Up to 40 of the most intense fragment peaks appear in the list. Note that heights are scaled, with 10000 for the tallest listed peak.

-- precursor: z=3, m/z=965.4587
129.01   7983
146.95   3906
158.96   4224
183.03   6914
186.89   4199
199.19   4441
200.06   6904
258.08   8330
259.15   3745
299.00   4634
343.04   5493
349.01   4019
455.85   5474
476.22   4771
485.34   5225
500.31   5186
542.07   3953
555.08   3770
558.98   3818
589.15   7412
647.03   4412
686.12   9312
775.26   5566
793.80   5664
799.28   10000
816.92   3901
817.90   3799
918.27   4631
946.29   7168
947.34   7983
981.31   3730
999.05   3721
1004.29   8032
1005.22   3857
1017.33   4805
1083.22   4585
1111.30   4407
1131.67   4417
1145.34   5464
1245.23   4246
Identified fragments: {"146.95": "y1", "476.22": "y4", "589.15": "y5", "775.26": "y7", "947.34": "y9", "1004.29": "y10", "258.08": "b2", "686.12": "b6", "799.28": "b7", "946.29": "b8", "1017.33": "b9", "1145.34": "b10", "816.92": "b15^2+", "1005.22": "y10 isotope"}
Hits:
1) KEELGELFAQVPSM[Oxidation]GEEGGDADLSIEK (confidence 99%)
Calculated monoisotopic mass: 2893.3539 Da | Error: +0.1 ppm | Bond coverage: 13 of 26 | Stretches of unproven order: K1-E2, E3-E6, V11-G15, G19-D20, A21-D22, S24-E26

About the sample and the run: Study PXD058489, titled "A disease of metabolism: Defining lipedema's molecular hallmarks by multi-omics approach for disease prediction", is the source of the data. The sample material stems from Homo sapiens. Proteins were cut into peptides with trypsin. What were the spectra measured on? Orbitrap Fusion Lumos. Expect fragment mass errors of up to 0.5 m/z.